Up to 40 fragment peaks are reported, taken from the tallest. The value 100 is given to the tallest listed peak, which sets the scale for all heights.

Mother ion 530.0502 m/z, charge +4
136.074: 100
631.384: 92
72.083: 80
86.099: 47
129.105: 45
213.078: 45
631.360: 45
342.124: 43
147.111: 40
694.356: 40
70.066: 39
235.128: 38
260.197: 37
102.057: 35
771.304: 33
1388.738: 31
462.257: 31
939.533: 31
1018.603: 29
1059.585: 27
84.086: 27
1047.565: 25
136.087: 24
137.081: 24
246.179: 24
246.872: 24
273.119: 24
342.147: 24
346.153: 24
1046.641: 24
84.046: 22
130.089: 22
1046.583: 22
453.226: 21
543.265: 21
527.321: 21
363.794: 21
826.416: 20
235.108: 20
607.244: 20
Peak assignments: 147.111 = y1 +K; 246.179 = y2 +V; 631.384 = y6; 1046.583 = b9; 694.356 = b12^2 +PDE; 129.105 = y1-H2O; 130.089 = y1-NH3; 273.119 = int(TNG); 342.124 = int(PDE); 70.066 = imm. P; 72.083 = imm. V; 84.046 = imm. E-H2O; 86.099 = imm. L/I; 102.057 = imm. E; 136.074 = imm. Y
Hits:
1. KYIDKGELVPDEVTNGIVK | fairly confident, 90%
Mods: none | Molecular formula: C95H157N23O31 | Calculated monoisotopic mass: 2116.1416 Da | Cleavages seen: 5 of 18 | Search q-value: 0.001 | Source protein: Adenylate kinase (adk, B2G8V7) | Location: 51-69 | Species: Limosilactobacillus reuteri | Measured neutral mass: 2116.172 Da

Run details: Experimental condition: organism: Lactobacillus reuteri; strain: ATCC 23272; material: cell pellet; time: 60 h growth; medium: MRS broth, anaerobic. Proteolysis: trypsin. Analysis was carried out on TripleTOF 5600.